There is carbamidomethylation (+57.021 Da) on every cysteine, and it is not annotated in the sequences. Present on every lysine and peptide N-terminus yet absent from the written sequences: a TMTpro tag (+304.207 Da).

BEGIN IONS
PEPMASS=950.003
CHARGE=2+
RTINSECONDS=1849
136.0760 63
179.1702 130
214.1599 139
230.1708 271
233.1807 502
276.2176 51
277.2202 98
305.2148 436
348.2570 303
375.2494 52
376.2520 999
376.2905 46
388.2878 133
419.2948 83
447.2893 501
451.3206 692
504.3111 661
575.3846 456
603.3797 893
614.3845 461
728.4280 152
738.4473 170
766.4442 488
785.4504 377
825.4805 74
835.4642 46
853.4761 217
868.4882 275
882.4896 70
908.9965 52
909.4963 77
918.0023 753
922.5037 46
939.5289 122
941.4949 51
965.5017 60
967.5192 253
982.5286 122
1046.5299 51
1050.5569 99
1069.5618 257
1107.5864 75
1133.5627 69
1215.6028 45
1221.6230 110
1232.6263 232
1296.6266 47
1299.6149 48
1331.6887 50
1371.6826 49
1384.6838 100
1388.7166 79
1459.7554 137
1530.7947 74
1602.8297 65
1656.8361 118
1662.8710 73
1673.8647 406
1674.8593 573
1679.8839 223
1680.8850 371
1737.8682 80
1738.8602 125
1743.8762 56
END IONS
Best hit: AAGVYSNM(ox)GNYK (99%)
Molecular formula: C71[13C]14H133N17[15N]4O25S | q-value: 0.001 | Species: Homo sapiens | Measured neutral mass: 1897.991 Da | Termini: one end was not made by the enzyme
Peak labels:
y1+	451.32
y2+	614.38
y3+	728.43
y4+	785.45
y6+	1046.53
y7+	1133.56
y8+	1296.63
b1+	376.25
b2+	447.29
b3+	504.31
b4+	603.38
b5+	766.44
b6+	853.48
b7+	967.52
y5-CH4SO+	868.49
y6-CH4SO+	982.53
y7-CH4SO+	1069.56
y8-CH4SO+	1232.63
y9-CH4SO+	1331.69
y10-CH4SO+	1388.72
y11-CH4SO+	1459.76
b6-H2O+	835.46
b8-CH4SO+	1050.56
b10-CH4SO+	1221.62
b11-CH4SO+	1384.68
a1+	348.26
a2+	419.29
a4+	575.38
a5+	738.45
a6+	825.48
a7+	939.53
prec-CH4SO++	918.00
prec-NH3++	941.49
Imm-Y	136.08
cleaved tag	305.21

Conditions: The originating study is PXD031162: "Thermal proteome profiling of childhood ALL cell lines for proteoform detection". Species of origin: Homo sapiens. Sample conditions: material: cells; health: childhood B cell precursor acute lymphoblastic leukemia; extract: soluble protein after heat treatment; fraction: 56. Proteins were proteolysed with trypsin. Fragment spectra were generated by HCD and measured on Q Exactive HF.